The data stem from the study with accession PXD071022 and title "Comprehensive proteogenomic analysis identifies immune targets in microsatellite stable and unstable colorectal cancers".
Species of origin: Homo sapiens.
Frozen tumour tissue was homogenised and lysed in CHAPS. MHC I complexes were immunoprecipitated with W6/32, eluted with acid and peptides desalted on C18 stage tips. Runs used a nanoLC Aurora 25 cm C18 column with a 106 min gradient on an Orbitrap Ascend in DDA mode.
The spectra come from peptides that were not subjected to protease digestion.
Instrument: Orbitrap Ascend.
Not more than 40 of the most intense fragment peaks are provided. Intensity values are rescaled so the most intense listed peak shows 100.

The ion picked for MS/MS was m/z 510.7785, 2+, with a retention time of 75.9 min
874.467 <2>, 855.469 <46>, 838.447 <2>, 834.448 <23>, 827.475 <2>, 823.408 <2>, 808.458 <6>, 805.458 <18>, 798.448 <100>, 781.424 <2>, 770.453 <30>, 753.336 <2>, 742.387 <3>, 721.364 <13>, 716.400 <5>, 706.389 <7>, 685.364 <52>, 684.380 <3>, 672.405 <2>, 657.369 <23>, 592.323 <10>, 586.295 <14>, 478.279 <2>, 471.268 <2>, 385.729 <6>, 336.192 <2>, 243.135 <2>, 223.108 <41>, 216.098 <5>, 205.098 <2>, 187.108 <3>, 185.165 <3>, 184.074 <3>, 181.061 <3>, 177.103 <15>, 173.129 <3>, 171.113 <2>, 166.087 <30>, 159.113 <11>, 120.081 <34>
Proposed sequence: SQVRDVIGF
Match probability: 0.99
PTMs: none; Elemental formula: C45H73N13O14; Mass error: +2.4 ppm; Bond coverage: 7 of 8; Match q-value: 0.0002; From protein: WD repeat-containing protein 3 (WDR3, Q9UNX4); Neutral mass: 1019.542 Da; Stretches of unproven order: S1-Q2
Matched peaks: imm. F at 120.081 | y1 at 166.087 | internal IG at 171.113 | y2-H2O at 205.098 | b2 at 216.098 | y2 at 223.108 | y3 at 336.192 | b4 at 471.268 | b5 at 586.295 | a6 at 657.369 | b6 at 685.364 | y6 at 706.389 | a7 at 770.453 | b7-NH3 at 781.424 | b7 at 798.448 | y7 at 805.458 | a8 at 827.475 | b8-NH3 at 838.447 | b8 at 855.469